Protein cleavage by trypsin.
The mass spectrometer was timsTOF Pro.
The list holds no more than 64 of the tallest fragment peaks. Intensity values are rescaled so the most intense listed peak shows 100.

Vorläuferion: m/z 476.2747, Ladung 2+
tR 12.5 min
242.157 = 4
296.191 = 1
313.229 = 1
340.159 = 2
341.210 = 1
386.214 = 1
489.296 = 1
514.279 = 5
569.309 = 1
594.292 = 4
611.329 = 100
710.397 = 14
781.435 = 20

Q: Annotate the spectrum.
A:
y_3 +NPR: 386.214
y_4 +Q: 514.279
y_5 +P: 611.329
y_6 +V: 710.397
y_7 +A: 781.435

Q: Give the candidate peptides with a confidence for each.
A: GLAVPQNPR - confident

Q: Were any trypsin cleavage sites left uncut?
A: No missed sites.

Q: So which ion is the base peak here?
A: The annotation at m/z 611.329 is y_5, which stands for the last 5 residues (PQNPR), charge 1+.